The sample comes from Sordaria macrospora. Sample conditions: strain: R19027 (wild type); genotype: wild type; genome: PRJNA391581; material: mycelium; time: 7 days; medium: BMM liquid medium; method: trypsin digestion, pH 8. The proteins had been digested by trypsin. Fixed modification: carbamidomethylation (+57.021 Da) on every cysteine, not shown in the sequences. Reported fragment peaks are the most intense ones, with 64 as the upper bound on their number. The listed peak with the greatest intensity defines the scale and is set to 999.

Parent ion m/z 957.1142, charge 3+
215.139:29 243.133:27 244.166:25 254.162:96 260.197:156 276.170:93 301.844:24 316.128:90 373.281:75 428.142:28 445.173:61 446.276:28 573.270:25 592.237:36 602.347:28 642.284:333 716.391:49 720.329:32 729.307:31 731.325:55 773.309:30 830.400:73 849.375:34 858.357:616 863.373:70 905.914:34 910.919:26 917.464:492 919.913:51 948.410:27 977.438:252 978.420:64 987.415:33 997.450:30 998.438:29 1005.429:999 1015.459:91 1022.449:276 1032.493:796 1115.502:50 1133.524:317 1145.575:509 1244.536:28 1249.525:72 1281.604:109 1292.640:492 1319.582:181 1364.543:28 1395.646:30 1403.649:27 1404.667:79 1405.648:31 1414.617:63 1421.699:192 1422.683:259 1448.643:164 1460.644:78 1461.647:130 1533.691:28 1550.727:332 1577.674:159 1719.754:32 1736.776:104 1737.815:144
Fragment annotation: 260.20: y2 +LK, 373.28: y3 +L, 602.35: y5 +ND, 716.39: y6 +N, 917.46: y8 +SN, 1032.49: y9 +D, 1145.58: y10 +I, 1292.64: y11 +F, 1421.70: y12 +E, 1550.73: y13 +E, 254.16: b2 +RP, 642.28: b6, 729.31: b7 +S, 858.36: b8 +E, 1005.43: b9 +F, 1133.52: b10 +K, 1319.58: b11 +W, 1448.64: b12 +E, 1577.67: b13 +E, 1015.46: y9-NH3, 1404.67: y12-NH3, 1533.69: y13-NH3, 1719.75: y14-NH3, 987.42: b9-H2O, 1115.50: b10-H2O, 910.92: b15-NH3 2+, 276.17: FK internal, 316.13: WE internal, 445.17: WEE internal, 592.24: WEEF internal
Interpretation: RPESGDSEFKWEEFIDSNNNDLLK, probability 0.99
Modified residues: none; Precursor mass error: +0.2 ppm; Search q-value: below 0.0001; Precursor neutral mass: 2868.321 Da